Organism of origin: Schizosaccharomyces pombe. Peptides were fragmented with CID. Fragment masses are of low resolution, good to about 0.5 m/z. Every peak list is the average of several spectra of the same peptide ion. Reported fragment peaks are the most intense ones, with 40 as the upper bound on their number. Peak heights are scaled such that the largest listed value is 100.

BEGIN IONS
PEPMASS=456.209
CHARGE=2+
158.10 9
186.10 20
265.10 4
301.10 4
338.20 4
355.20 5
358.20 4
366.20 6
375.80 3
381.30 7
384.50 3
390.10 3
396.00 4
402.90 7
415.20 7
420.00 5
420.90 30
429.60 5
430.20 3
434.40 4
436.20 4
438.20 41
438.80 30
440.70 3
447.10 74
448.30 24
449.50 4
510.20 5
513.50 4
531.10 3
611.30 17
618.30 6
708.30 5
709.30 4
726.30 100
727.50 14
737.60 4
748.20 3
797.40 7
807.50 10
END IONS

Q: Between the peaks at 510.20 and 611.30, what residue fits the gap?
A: Spacing 101.10 -> threonine (T), residue mass 101.05.

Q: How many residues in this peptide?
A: It has 8 residues.

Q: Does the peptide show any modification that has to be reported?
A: No, none to report.

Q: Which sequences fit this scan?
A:
  NADTESFK | 99%

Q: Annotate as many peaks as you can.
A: 726.30 = y6 | 447.10 = precursor-H2O++ | 186.10 = b2 | 611.30 = y5 | 158.10 = a2 | 797.40 = y7 | 381.30 = y3 | 618.30 = b6 | 708.30 = y6-H2O | 510.20 = y4 | 301.10 = b3 | 531.10 = b5 | 748.20 = b7-NH3